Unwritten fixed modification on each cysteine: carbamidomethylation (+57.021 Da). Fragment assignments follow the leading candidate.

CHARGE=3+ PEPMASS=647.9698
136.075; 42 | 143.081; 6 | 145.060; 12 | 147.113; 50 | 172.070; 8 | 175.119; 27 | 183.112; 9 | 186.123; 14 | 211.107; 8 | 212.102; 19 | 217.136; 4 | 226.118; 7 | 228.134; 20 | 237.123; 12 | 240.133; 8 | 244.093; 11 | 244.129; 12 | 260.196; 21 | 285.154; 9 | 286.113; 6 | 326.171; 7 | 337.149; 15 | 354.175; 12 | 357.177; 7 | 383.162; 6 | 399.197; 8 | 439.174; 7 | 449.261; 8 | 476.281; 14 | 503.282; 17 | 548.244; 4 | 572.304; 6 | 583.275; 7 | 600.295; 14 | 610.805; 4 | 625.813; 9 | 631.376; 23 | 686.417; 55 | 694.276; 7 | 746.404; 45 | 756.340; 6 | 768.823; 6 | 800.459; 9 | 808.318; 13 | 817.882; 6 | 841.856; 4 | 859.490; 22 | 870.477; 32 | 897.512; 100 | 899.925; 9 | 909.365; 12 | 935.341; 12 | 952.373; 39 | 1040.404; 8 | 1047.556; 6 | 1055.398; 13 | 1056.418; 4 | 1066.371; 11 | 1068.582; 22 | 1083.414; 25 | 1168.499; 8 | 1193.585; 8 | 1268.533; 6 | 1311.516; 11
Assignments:
- y1, 147.113
- y6, 746.404
- Imm-Y, 136.075
- b8, 952.373
- b9, 1083.414
- y5, 631.376
- y7, 859.490
- y2, 260.196
- y4, 503.282
- b6, 808.318
- b8-NH3, 935.341
- b1, 145.060
- b11, 1311.516
- b5, 694.276
- internal NEL, 357.177
- b7-H2O 2+, 439.174
- y9, 1047.556
- b13-NH3 2+, 768.823
- b14 2+, 841.856
Potential peptides: {"(+43.01)-TYDRDNSGMIDKNELK": "99%"}
Modifications: carbamylation on the N-terminus; Chemical formula: C79H128N24O31S; Share of listed intensity explained: 38%; Taxon: Homo sapiens; Observed mass: 1940.888 Da; Residues whose order the peaks leave open: Y2-D5, N13-E14

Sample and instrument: The sample is from Homo sapiens. Experimental condition: material: lung tissue; clinical group: lung squamous cell carcinoma tumor; method: label-free LC-MS/MS, Q Exactive, basic reversed-phase fractionation; fraction: bRPLC fraction 01. The protein sample was treated with trypsin for digestion. The technique used to fragment the peptides was HCD.